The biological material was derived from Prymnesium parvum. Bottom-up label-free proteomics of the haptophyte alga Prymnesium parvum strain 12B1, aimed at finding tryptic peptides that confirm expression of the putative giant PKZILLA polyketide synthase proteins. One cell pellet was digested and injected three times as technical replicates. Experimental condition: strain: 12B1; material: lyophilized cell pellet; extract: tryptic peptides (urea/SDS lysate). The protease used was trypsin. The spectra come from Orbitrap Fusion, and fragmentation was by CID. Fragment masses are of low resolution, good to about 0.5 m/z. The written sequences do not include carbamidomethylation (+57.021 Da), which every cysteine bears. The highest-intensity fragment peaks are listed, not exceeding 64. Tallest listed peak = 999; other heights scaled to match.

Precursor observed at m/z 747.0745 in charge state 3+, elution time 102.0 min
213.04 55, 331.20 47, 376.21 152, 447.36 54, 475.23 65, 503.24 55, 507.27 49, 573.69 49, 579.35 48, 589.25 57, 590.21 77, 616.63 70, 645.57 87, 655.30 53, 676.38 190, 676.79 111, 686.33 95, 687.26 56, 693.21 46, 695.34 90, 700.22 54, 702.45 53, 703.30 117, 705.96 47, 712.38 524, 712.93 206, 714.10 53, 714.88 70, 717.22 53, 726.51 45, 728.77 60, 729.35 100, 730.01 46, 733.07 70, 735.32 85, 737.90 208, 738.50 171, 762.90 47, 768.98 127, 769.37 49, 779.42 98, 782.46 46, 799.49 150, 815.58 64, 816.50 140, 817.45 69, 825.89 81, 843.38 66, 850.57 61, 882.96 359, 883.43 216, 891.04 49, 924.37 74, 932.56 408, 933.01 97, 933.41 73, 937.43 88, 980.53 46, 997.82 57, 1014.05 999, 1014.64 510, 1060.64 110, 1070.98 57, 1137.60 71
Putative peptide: VLYVNNIPHEPLAYLQTVR
Confidence: secure
Calculated mass: 2238.2161 Da
Backbone bonds with an ion: 10 of 18
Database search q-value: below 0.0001
Taxon: Prymnesium parvum
Measured neutral mass: 2238.202 Da
Labelled peaks: 213.04 b2, 376.21 b3, 475.23 b4, 503.24 y4, 589.25 b5, 590.21 b10 2+, 676.38 y17 3+, 686.33 b6-NH3 or b12-H2O 2+, 695.34 b12 2+, 703.30 b6, 712.38 y12 2+, 768.98 y13 2+, 779.42 y6, 799.49 b7-NH3, 816.50 b7, 817.45 b7 M+1, 825.89 y14 2+, 850.57 y7, 882.96 y15 2+, 932.56 y16 2+, 1014.05 y17 2+, 1060.64 y9